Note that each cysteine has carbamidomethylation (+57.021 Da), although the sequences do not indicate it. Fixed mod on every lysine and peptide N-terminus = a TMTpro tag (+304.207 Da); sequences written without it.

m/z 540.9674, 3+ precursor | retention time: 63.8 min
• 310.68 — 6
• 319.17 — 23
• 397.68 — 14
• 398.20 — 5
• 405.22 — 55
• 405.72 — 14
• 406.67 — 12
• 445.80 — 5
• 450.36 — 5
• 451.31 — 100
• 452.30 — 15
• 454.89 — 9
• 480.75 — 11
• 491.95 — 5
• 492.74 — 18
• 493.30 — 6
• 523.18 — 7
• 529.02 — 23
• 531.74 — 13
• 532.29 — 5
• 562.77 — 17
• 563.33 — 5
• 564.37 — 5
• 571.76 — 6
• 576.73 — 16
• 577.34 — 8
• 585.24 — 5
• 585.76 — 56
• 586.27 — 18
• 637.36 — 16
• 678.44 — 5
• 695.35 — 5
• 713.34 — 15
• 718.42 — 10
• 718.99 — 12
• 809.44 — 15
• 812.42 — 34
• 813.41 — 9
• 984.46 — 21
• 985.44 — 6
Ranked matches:
1. YGSTVDGWK	very strong, 99%
Formula: C62[13C]14H115N13[15N]4O21
Theoretical neutral mass: 1619.8805 Da
Error: -0.1 ppm
Bonds covered: 5 of 8
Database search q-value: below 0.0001
Species: Streptomyces formicae
Fragment ions:
• 310.68 — 6 ?
• 319.17 — 23 y_2++
• 397.68 — 14 b_5-H2O++
• 398.20 — 5 ?
• 405.22 — 55 y_4++
• 405.72 — 14 ?
• 406.67 — 12 ?
• 445.80 — 5 y_5-H2O++
• 450.36 — 5 ?
• 451.31 — 100 y_1+
• 452.30 — 15 y_1+ 13C
• 454.89 — 9 y_5++
• 480.75 — 11 ?
• 491.95 — 5 ?
• 492.74 — 18 b_7++
• 493.30 — 6 ?
• 523.18 — 7 ?
• 529.02 — 23 ?
• 531.74 — 13 ?
• 532.29 — 5 ?
• 562.77 — 17 ?
• 563.33 — 5 ?
• 564.37 — 5 ?
• 571.76 — 6 ?
• 576.73 — 16 b_8-H2O++
• 577.34 — 8 y_8++
• 585.24 — 5 ?
• 585.76 — 56 b_8++
• 586.27 — 18 ?
• 637.36 — 16 y_2+
• 678.44 — 5 ?
• 695.35 — 5 b_4-H2O+
• 713.34 — 15 b_4+
• 718.42 — 10 ?
• 718.99 — 12 ?
• 809.44 — 15 y_4+
• 812.42 — 34 b_5+
• 813.41 — 9 b_5+ 13C
• 984.46 — 21 b_7+
• 985.44 — 6 b_7+ 13C

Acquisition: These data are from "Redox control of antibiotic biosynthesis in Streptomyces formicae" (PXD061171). Organism: Streptomyces formicae. Sample details: material: whole-cell biomass; medium: SFM agar; time: 5 days growth. Digestion of the proteins employed trypsin. The instrument was Orbitrap Eclipse, and the fragmentation method was CID. Expect fragment mass errors of up to 0.5 m/z.